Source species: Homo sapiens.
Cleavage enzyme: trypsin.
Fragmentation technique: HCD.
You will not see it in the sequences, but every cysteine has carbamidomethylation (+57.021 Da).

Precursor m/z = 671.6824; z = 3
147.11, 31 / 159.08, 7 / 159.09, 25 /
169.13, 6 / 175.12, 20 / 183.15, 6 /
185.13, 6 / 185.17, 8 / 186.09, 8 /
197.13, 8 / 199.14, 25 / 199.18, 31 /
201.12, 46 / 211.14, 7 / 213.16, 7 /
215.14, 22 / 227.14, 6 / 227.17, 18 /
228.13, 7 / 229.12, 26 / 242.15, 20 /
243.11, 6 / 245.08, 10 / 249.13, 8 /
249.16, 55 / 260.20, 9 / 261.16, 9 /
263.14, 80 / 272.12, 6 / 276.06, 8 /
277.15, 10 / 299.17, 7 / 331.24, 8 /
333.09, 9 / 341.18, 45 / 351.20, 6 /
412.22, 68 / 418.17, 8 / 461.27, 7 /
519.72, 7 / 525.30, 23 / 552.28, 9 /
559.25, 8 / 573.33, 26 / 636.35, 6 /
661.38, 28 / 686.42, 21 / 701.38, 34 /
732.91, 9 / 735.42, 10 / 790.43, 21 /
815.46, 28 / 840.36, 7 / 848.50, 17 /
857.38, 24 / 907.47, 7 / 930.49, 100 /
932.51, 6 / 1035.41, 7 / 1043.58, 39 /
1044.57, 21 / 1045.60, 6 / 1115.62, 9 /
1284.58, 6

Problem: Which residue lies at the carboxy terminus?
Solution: Lysine, i.e. K.

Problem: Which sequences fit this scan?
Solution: [+42.0106]-ALNALCDGLIDELNQALK, confident

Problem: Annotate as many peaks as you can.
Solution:
mz,ion
147.11,y(1)
199.14,a(2)
227.14,b(2)
260.20,y(2)
299.17,internal-LNA
331.24,y(3)
333.09,internal-CDG
341.18,b(3)
412.22,b(4)
525.30,b(5)
573.33,y(5)
686.42,y(6)
815.46,y(7)
840.36,b(8)-NH3
857.38,b(8)
930.49,y(8)
1043.58,y(9)